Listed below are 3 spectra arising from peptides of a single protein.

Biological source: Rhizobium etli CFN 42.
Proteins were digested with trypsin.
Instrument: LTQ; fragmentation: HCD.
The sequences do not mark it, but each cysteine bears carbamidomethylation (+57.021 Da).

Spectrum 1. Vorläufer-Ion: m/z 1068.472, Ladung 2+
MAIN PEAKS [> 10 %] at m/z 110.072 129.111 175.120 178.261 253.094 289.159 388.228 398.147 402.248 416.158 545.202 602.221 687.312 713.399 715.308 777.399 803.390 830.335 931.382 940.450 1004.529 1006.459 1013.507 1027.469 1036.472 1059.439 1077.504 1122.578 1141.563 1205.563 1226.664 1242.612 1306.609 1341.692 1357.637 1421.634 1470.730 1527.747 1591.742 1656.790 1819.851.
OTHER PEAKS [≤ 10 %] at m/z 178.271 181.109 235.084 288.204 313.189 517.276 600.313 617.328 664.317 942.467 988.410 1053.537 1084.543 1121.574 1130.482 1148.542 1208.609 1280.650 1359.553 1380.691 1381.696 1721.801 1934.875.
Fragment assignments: y1 at 175.120, y2 at 288.204, y3 at 402.248, y4 at 517.276, y5 at 664.317, y6 at 777.399, y8 at 1006.459, y9 at 1077.504, y10 at 1148.542, y11 at 1205.563, y12 at 1306.609, y13 at 1421.634, y15 at 1591.742, b2 at 253.094, b3 at 416.158, b4 at 545.202, b5 at 602.221, b6 at 715.308, b7 at 830.335, b8 at 931.382, b9 at 988.410, b10 at 1059.439, b11 at 1130.482, b13 at 1359.553, y5-CH4SO at 600.313, y6-CH4SO at 713.399, y8-CH4SO at 942.467, y9-CH4SO at 1013.507, y10-CH4SO at 1084.543, y11-CH4SO at 1141.563, y12-CH4SO at 1242.612, y13-CH4SO at 1357.637, y14-CH4SO at 1470.730, y15-CH4SO at 1527.747, y16-CH4SO at 1656.790, y17-CH4SO at 1819.851, y18-CH4SO at 1934.875, b2-H2O at 235.084, b3-H2O at 398.147, a6 at 687.312, p-CH4SO^2 at 1036.472, imm(H) at 110.072
Candidate: HDYEGLDTGAANDLM(ox)DNLR (confidence 99%)

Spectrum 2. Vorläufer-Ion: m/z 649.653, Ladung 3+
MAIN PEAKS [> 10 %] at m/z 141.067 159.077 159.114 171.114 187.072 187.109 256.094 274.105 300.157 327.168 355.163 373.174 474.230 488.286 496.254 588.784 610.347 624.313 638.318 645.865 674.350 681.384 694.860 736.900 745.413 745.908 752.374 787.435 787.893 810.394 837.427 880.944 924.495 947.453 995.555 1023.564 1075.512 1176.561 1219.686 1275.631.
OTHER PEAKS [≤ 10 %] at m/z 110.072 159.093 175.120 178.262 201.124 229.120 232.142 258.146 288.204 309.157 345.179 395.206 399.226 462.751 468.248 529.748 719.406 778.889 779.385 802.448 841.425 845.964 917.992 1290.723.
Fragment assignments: y1 at 175.120, y2 at 232.142, y3 at 395.206, y4 at 496.254, y5 at 624.313, y6 at 810.394, y7 at 947.453, y7^2 at 474.230, y8 at 1075.512, y9 at 1176.561, y9^2 at 588.784, y10 at 1275.631, y10^2 at 638.318, y11^2 at 694.860, y12^2 at 752.374, y13^2 at 787.893, y14^2 at 837.427, y15^2 at 880.944, b2 at 187.072, b3 at 274.105, b4 at 373.174, y8-NH3^2 at 529.748, y13-H2O^2 at 778.889, y13-NH3^2 at 779.385, b3-H2O at 256.094, b4-H2O at 355.163, a2 at 159.077, internal SV-CO at 159.114, internal SV at 187.109, internal VT at 201.124, internal DI at 229.120, internal ADI at 300.157, internal VADI at 399.226, imm(H) at 110.072, imm(W) at 159.093
Candidate: GESVADIVTQHWQTYGR (confidence 99%)
Probable co-eluting peptide: IGSSLEAAPVVHIADAELR [z=3] - b2 at 171.114, b3 at 258.146, y2 at 288.204, b4 at 345.179, y4 at 488.286, y6 at 674.350, y7 at 787.435, y8 at 924.495, y9 at 1023.564, y11 at 1219.686, y12 at 1290.723

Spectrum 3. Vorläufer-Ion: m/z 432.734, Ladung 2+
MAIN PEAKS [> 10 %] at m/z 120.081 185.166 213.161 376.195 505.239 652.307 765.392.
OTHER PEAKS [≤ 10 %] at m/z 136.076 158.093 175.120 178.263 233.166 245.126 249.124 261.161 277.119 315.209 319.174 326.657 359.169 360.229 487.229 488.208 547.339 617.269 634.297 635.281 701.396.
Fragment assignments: y1 at 175.120, y3 at 319.174, y4 at 376.195, y5 at 505.239, y6 at 652.307, y6^2 at 326.657, y7 at 765.392, b2 at 213.161, b3 at 360.229, y1-NH3 at 158.093, y2-NH3 at 245.126, y4-NH3 at 359.169, y5-H2O at 487.229, y5-NH3 at 488.208, y6-H2O at 634.297, y6-NH3 at 635.281, a2 at 185.166, internal LF-CO at 233.166, internal FE-CO at 249.124, internal LF at 261.161, internal FE at 277.119, imm(F) at 120.081
Candidate: VLFEGGSR (confidence 99%)

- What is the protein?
  phosphoglucomutase (alpha-D-glucose-1,6-bisphosphate-dependent) (pgm, Q2K484).

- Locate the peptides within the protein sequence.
  GESVADIVTQHWQTYGR (393-409), HDYEGLDTGAANDLMDNLR (415-433), VLFEGGSR (473-480).

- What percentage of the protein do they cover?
  44 of its 543 residues (8%).